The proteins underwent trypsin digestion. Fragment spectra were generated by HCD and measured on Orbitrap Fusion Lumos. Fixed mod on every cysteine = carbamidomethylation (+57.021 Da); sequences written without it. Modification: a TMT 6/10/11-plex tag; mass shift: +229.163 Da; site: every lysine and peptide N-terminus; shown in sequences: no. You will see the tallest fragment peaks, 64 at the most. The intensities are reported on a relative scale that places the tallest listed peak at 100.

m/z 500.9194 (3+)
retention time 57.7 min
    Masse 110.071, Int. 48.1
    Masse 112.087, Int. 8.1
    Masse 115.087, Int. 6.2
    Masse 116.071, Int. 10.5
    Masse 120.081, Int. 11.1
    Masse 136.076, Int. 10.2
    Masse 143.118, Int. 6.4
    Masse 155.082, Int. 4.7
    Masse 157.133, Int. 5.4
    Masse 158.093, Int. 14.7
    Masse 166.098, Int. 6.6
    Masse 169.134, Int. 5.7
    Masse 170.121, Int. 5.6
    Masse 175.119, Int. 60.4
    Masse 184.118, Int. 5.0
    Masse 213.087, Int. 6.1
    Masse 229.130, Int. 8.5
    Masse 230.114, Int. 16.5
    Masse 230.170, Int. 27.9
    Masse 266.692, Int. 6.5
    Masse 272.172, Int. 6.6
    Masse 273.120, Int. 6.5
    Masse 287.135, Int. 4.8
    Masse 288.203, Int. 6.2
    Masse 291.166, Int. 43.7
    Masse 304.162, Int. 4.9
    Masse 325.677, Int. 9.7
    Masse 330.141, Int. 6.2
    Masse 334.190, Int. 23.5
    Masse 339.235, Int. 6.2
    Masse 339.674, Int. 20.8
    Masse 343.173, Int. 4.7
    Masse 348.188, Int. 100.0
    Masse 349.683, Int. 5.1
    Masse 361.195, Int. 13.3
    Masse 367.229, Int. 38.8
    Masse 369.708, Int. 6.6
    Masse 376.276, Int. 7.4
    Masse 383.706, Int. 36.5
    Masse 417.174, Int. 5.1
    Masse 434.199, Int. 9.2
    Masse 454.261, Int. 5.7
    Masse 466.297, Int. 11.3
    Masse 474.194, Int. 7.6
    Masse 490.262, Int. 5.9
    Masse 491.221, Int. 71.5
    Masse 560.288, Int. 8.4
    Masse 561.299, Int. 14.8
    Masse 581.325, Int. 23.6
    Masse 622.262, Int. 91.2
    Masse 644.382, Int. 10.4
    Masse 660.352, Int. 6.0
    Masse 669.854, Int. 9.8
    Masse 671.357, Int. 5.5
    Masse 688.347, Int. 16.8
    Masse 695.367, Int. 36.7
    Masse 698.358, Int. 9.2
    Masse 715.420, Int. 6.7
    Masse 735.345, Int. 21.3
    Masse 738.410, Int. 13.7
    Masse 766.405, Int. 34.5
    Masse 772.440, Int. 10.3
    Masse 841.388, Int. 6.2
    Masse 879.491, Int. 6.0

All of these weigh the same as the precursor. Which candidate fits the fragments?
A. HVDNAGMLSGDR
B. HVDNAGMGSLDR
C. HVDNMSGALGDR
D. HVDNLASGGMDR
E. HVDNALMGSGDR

Chosen: E (HVDNALMGSGDR). For the b and y ions, the match counts are 13 for A, 13 for B, 8 for C, 10 for D and 15 for E.

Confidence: 0.99
Assigned peaks: 175.119 = y1; 434.199 = y4; 491.221 = y5; 622.262 = y6; 735.345 = y7; 367.229 = b1; 184.118 = b1(2+); 466.297 = b2; 581.325 = b3; 291.166 = b3(2+); 695.367 = b4; 348.188 = b4(2+); 766.405 = b5; 383.706 = b5(2+); 879.491 = b6; 158.093 = y1-NH3; 273.120 = y2-NH3; 330.141 = y3-NH3; 417.174 = y4-NH3; 474.194 = y5-NH3; 339.674 = b4-NH3(2+); 339.235 = a1; 738.410 = a5; 110.071 = immonium H; 112.087 = immonium R-NH3; 230.170 = whole tag
Likely also present: DSAGQIHALSDR, 3+, precursor 500.27. Ions: 490.262 = y4; 560.288 = b4; 561.299 = y5; 688.347 = b5; 698.358 = y6